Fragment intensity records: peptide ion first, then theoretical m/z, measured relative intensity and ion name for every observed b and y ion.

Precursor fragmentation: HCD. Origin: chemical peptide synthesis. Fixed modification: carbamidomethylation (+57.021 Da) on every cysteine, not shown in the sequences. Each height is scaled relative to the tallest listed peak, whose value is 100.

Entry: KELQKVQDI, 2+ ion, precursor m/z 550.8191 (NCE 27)
mz=132.10 | RelativeIntensity=13 | assignment=y1
mz=247.13 | RelativeIntensity=25 | assignment=y2
mz=258.14 | RelativeIntensity=11 | assignment=b2
mz=371.23 | RelativeIntensity=12 | assignment=b3
mz=375.19 | RelativeIntensity=20 | assignment=y3
mz=427.76 | RelativeIntensity=19 | assignment=b7 2+
mz=474.26 | RelativeIntensity=6 | assignment=y4
mz=485.27 | RelativeIntensity=100 | assignment=b8 2+
mz=499.29 | RelativeIntensity=20 | assignment=b4
mz=602.35 | RelativeIntensity=29 | assignment=y5
mz=627.38 | RelativeIntensity=19 | assignment=b5
mz=726.45 | RelativeIntensity=33 | assignment=b6
mz=730.41 | RelativeIntensity=25 | assignment=y6
mz=843.49 | RelativeIntensity=74 | assignment=y7
mz=854.51 | RelativeIntensity=16 | assignment=b7
mz=972.54 | RelativeIntensity=65 | assignment=y8

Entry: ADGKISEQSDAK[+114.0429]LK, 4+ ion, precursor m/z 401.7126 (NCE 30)
mz=147.11 | RelativeIntensity=79 | assignment=y1
mz=187.07 | RelativeIntensity=61 | assignment=b2
mz=244.09 | RelativeIntensity=4 | assignment=b3
mz=260.20 | RelativeIntensity=100 | assignment=y2
mz=372.19 | RelativeIntensity=18 | assignment=b4
mz=452.25 | RelativeIntensity=5 | assignment=y7 2+
mz=473.26 | RelativeIntensity=7 | assignment=y12 3+
mz=485.27 | RelativeIntensity=22 | assignment=b5
mz=502.33 | RelativeIntensity=86 | assignment=y3
mz=516.24 | RelativeIntensity=10 | assignment=b10 2+
mz=572.30 | RelativeIntensity=19 | assignment=b6
mz=573.37 | RelativeIntensity=92 | assignment=y4
mz=680.88 | RelativeIntensity=9 | assignment=y11 2+
mz=688.40 | RelativeIntensity=71 | assignment=y5
mz=701.35 | RelativeIntensity=28 | assignment=b7
mz=775.43 | RelativeIntensity=81 | assignment=y6
mz=829.41 | RelativeIntensity=12 | assignment=b8
mz=1031.46 | RelativeIntensity=5 | assignment=b10
mz=1119.56 | RelativeIntensity=4 | assignment=y9

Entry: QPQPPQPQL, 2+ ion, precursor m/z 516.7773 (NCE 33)
mz=132.10 | RelativeIntensity=23 | assignment=y1
mz=226.12 | RelativeIntensity=100 | assignment=b2
mz=260.16 | RelativeIntensity=11 | assignment=y2
mz=354.18 | RelativeIntensity=14 | assignment=b3
mz=357.21 | RelativeIntensity=70 | assignment=y3
mz=451.23 | RelativeIntensity=31 | assignment=b4
mz=548.28 | RelativeIntensity=38 | assignment=b5
mz=676.34 | RelativeIntensity=58 | assignment=b6
mz=679.38 | RelativeIntensity=18 | assignment=y6
mz=901.45 | RelativeIntensity=7 | assignment=b8

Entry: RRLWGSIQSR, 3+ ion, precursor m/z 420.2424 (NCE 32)
mz=157.11 | RelativeIntensity=19 | assignment=b2 2+
mz=175.12 | RelativeIntensity=49 | assignment=y1
mz=213.65 | RelativeIntensity=4 | assignment=b3 2+
mz=252.15 | RelativeIntensity=6 | assignment=y4 2+
mz=262.15 | RelativeIntensity=28 | assignment=y2
mz=295.67 | RelativeIntensity=1 | assignment=y5 2+
mz=306.69 | RelativeIntensity=4 | assignment=b4 2+
mz=313.21 | RelativeIntensity=3 | assignment=b2
mz=335.20 | RelativeIntensity=7 | assignment=b5 2+
mz=378.72 | RelativeIntensity=28 | assignment=b6 2+
mz=390.21 | RelativeIntensity=100 | assignment=y3
mz=417.22 | RelativeIntensity=3 | assignment=y7 2+
mz=426.29 | RelativeIntensity=2 | assignment=b3
mz=435.26 | RelativeIntensity=32 | assignment=b7 2+
mz=499.29 | RelativeIntensity=52 | assignment=b8 2+
mz=503.29 | RelativeIntensity=44 | assignment=y4
mz=542.80 | RelativeIntensity=20 | assignment=b9 2+
mz=551.81 | RelativeIntensity=45 | assignment=y9 2+
mz=590.33 | RelativeIntensity=38 | assignment=y5
mz=647.35 | RelativeIntensity=71 | assignment=y6
mz=669.39 | RelativeIntensity=3 | assignment=b5
mz=756.43 | RelativeIntensity=2 | assignment=b6
mz=833.43 | RelativeIntensity=16 | assignment=y7
mz=869.51 | RelativeIntensity=2 | assignment=b7
mz=946.51 | RelativeIntensity=10 | assignment=y8

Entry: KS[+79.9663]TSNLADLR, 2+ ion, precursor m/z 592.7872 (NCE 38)
mz=175.12 | RelativeIntensity=15 | assignment=y1
mz=288.20 | RelativeIntensity=100 | assignment=y2
mz=296.10 | RelativeIntensity=3 | assignment=b2
mz=403.23 | RelativeIntensity=5 | assignment=y3
mz=474.27 | RelativeIntensity=6 | assignment=y4
mz=587.35 | RelativeIntensity=7 | assignment=y5
mz=701.39 | RelativeIntensity=6 | assignment=y6
mz=788.43 | RelativeIntensity=12 | assignment=y7
mz=889.47 | RelativeIntensity=28 | assignment=y8

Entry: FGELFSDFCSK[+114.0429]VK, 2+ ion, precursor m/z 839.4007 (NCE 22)
mz=147.11 | RelativeIntensity=13 | assignment=y1
mz=205.10 | RelativeIntensity=8 | assignment=b2
mz=246.18 | RelativeIntensity=7 | assignment=y2
mz=334.14 | RelativeIntensity=47 | assignment=b3
mz=447.22 | RelativeIntensity=28 | assignment=b4
mz=488.32 | RelativeIntensity=6 | assignment=y3
mz=575.35 | RelativeIntensity=11 | assignment=y4
mz=594.29 | RelativeIntensity=26 | assignment=b5
mz=672.83 | RelativeIntensity=22 | assignment=y10 2+
mz=735.38 | RelativeIntensity=14 | assignment=y5
mz=737.36 | RelativeIntensity=22 | assignment=y11 2+
mz=765.87 | RelativeIntensity=13 | assignment=y12 2+
mz=796.35 | RelativeIntensity=19 | assignment=b7
mz=882.45 | RelativeIntensity=15 | assignment=y6
mz=943.42 | RelativeIntensity=7 | assignment=b8
mz=997.48 | RelativeIntensity=32 | assignment=y7
mz=1084.51 | RelativeIntensity=100 | assignment=y8
mz=1231.58 | RelativeIntensity=71 | assignment=y9
mz=1344.66 | RelativeIntensity=15 | assignment=y10
mz=1531.69 | RelativeIntensity=16 | assignment=b12

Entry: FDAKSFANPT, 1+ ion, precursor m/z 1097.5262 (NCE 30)
mz=217.12 | RelativeIntensity=45 | assignment=y2
mz=263.10 | RelativeIntensity=31 | assignment=b2
mz=331.16 | RelativeIntensity=15 | assignment=y3
mz=334.14 | RelativeIntensity=34 | assignment=b3
mz=402.20 | RelativeIntensity=6 | assignment=y4
mz=462.23 | RelativeIntensity=42 | assignment=b4
mz=549.27 | RelativeIntensity=67 | assignment=y5
mz=636.30 | RelativeIntensity=7 | assignment=y6
mz=696.34 | RelativeIntensity=47 | assignment=b6
mz=764.39 | RelativeIntensity=7 | assignment=y7
mz=767.37 | RelativeIntensity=100 | assignment=b7
mz=835.43 | RelativeIntensity=30 | assignment=y8
mz=881.42 | RelativeIntensity=84 | assignment=b8
mz=978.47 | RelativeIntensity=16 | assignment=b9